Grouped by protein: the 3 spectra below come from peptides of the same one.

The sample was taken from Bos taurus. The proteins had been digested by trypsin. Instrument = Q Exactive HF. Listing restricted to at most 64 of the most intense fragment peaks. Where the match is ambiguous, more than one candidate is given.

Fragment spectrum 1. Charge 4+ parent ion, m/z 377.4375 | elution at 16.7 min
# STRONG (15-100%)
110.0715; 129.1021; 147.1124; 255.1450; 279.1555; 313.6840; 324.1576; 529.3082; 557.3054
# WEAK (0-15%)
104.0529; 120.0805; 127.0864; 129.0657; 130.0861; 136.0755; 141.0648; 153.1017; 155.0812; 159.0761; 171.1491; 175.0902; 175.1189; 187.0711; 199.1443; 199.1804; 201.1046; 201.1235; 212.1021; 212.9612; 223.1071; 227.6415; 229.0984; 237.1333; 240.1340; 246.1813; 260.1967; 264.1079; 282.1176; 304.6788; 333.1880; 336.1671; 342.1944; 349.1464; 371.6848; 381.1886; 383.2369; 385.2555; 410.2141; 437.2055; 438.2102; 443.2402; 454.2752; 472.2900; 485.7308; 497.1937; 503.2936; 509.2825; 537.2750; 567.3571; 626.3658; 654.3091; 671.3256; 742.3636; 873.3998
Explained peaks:
147.1124  y1
246.1813  y2
383.2369  y3
671.3256  y5
336.1671  y5(2+)
742.3636  y6
371.6848  y6(2+)
873.3998  y7
437.2055  y7(2+)
485.7308  y8(2+)
324.1576  y8(3+)
282.1176  b3
381.1886  b4
438.2102  b5
537.2750  b6
129.1021  y1-H2O
130.0861  y1-NH3
264.1079  b3-H2O
410.2141  a5
509.2825  a6
497.1937  int(AC(pam)NH)
104.0529  imm M
110.0715  imm H
Best hit: SGHVGVPMAC(pam)NHVK
Conf.: almost certain, 99%

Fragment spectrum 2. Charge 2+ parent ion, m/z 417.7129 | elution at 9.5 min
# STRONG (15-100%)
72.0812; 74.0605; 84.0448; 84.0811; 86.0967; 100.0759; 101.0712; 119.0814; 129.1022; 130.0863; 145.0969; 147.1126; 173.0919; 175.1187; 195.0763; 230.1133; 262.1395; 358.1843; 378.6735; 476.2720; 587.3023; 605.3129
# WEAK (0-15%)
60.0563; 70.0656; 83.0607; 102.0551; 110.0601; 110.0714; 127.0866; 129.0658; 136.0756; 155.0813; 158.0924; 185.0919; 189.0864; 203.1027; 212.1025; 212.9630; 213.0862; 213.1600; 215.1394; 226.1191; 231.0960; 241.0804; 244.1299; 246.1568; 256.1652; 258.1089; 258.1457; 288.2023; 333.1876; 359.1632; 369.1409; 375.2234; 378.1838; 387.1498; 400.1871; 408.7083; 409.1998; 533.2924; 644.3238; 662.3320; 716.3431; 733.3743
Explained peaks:
147.1126  y1
262.1395  y2
375.2234  y3
476.2720  y4
605.3129  y5
733.3743  y6
230.1133  b2
129.1022  y1-H2O
130.0863  y1-NH3
244.1299  y2-H2O
587.3023  y5-H2O
716.3431  y6-NH3
358.1843  y6-H2O(2+)
212.1025  b2-H2O
213.0862  b2-NH3
74.0605  a1
408.7083  prec-H2O(2+)
409.1998  prec-NH3(2+)
84.0448  imm E-H2O
84.0811  imm K-NH3
86.0967  imm L/I
101.0712  imm Q
102.0551  imm E
Best hit: TQETLDK
Conf.: almost certain, 99%

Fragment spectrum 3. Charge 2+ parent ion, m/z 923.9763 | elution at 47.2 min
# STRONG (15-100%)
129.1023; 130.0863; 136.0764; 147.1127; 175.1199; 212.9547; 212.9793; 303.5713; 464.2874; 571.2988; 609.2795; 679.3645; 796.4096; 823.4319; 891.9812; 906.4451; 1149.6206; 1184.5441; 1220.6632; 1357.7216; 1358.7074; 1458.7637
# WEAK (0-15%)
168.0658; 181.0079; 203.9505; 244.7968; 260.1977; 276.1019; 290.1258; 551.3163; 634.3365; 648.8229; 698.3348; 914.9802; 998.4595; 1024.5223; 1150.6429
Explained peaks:
147.1127  y1
260.1977  y2
464.2874  y4
551.3163  y5
823.4319  y8
1149.6206  y11
1220.6632  y12
1357.7216  y13
679.3645  y13(2+)
1458.7637  y14
276.1019  b3
698.3348  b7
1024.5223  b10
648.8229  b13(2+)
129.1023  y1-H2O
130.0863  y1-NH3
609.2795  b6-H2O
891.9812  prec-CH4SO(2+)
914.9802  prec-H2O(2+)
Best hit: GAM(ox)LTHANIVSNASGFLK
Conf.: almost certain, 99%

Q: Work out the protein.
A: Long-chain-fatty-acid--CoA ligase (ACSL5, A0AAA9U1A1).

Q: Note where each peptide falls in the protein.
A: GAMLTHANIVSNASGFLK (303-320), SGHVGVPMACNHVK (495-508), TQETLDK (544-550).

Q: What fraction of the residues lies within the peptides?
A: 39 of its 716 residues (5%).